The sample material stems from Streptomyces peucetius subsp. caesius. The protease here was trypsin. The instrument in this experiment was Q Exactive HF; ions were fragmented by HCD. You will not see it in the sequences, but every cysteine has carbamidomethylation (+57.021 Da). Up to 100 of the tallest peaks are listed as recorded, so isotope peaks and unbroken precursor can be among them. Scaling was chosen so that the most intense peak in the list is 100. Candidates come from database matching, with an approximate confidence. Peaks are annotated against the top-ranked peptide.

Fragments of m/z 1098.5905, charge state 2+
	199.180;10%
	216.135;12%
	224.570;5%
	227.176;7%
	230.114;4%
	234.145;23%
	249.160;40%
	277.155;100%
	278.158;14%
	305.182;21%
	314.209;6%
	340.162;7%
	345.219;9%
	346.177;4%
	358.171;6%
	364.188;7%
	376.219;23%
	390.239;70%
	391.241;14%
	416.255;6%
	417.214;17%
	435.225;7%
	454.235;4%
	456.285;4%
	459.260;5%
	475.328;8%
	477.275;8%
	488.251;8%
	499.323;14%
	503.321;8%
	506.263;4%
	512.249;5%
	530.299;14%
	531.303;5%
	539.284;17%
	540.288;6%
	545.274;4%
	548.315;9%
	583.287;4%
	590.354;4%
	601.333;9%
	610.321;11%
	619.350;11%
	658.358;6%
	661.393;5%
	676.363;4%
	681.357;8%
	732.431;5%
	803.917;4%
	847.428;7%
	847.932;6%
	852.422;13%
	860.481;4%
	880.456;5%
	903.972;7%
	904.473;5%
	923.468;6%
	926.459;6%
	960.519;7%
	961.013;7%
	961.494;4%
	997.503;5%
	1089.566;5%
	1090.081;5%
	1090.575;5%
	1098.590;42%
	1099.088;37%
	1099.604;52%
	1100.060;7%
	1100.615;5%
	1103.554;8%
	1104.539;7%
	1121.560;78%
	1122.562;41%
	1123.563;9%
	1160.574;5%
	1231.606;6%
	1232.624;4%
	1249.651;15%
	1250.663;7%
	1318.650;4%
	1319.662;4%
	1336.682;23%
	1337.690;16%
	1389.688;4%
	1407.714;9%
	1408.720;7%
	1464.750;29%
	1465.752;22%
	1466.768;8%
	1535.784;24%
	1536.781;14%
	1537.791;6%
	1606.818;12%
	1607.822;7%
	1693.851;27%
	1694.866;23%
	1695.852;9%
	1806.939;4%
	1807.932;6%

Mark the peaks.
LL-CO internal = 199.18, y2-H2O = 216.14, LL internal = 227.18, SAA internal = 230.11, y2 = 234.15, a2 = 249.16, b2 = 277.16, b2 iso1 = 278.16, y3 = 305.18, LIS internal = 314.21, y4 = 376.22, b3 = 390.24, b3 iso1 = 391.24, a4 = 475.33, b4 = 503.32, PTAGNA internal = 512.25, y5 = 539.28, y5 iso1 = 540.29, b5 = 590.35, y6 = 610.32, b6 = 661.39, y7 = 681.36, b7 = 732.43, y18^2 = 803.92, y19^2 = 847.43, y19^2 iso1 = 847.93, y9 = 852.42, b9 = 860.48, y20^2 = 903.97, y20^2 iso1 = 904.47, y21^2 = 960.52, y21^2 iso1 = 961.01, precursor-NH3^2 = 1090.08, precursor-NH3^2 iso1 = 1090.58, precursor^2 = 1098.59, precursor^2 iso1 = 1099.09, y12-H2O = 1103.55, y12-NH3 = 1104.54, y12 = 1121.56, y12 iso1 = 1122.56, y12 iso2 = 1123.56, y13-NH3 = 1232.62, y13 = 1249.65, y13 iso1 = 1250.66, y14 = 1336.68, y14 iso1 = 1337.69, y15 = 1407.71, y15 iso1 = 1408.72, y16 = 1464.75, y16 iso1 = 1465.75, y17 = 1535.78, y17 iso1 = 1536.78, y17 iso2 = 1537.79, y18 = 1606.82, y18 iso1 = 1607.82, y19 = 1693.85, y19 iso1 = 1694.87, y20 = 1806.94, y20 iso1 = 1807.93

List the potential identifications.
YLLISAAGASKPTAGNAAYAASK
Estimated confidence: 99%

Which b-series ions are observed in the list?
b2, b3, b4, b5, b6, b7 and b9.

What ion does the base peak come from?
The peak at m/z 277.155 is assigned to b2, which represents the first 2 residues (YL), charge 1+.

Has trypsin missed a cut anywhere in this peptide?
Zero missed sites.

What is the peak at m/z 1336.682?
The signal at m/z 1336.682 corresponds to y14, namely the last 14 residues (SKPTAGNAAYAASK), charge 1+.